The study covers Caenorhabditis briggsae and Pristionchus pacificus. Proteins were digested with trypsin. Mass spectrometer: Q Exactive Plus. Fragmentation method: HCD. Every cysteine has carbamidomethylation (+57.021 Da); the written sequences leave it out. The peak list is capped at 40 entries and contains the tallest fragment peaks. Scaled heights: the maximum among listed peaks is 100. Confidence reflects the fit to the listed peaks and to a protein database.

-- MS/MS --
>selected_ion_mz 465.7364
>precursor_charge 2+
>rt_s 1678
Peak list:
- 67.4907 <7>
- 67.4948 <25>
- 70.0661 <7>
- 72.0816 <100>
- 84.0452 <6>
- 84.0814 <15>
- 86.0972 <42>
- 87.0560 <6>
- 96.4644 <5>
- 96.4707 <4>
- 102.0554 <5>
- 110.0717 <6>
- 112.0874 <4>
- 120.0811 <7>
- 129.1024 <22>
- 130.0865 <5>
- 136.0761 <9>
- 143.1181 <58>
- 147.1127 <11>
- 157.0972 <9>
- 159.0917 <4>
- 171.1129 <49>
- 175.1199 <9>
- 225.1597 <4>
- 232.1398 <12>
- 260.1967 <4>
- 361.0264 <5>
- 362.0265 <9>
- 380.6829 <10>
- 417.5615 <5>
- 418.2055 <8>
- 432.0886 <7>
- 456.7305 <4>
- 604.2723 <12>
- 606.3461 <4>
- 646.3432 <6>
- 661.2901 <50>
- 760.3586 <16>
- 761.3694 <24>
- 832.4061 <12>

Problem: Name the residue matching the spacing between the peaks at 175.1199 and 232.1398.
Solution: Measured gap 57.0199 versus residue mass 57.0215: a match to glycine (G).

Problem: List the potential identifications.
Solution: {"GIVGGEAN(+0.98)GR": "98%"}

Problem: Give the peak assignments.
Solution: 72.08 [immonium V], 84.05 [immonium E-H2O], 86.10 [immonium L/I], 102.06 [immonium E], 112.09 [immonium R-NH3], 129.10 [int VG-CO], 143.12 [a2], 157.10 [int VG], 171.11 [b2], 175.12 [y1], 232.14 [y2], 380.68 [y8^2], 418.21 [y4], 456.73 [p-H2O^2], 604.27 [y6], 661.29 [y7], 760.36 [y8]

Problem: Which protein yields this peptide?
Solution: Alkylglycerone-phosphate synthase (WBGene00092463, A0A2A6CE24, Pristionchus pacificus), residues 390 to 399.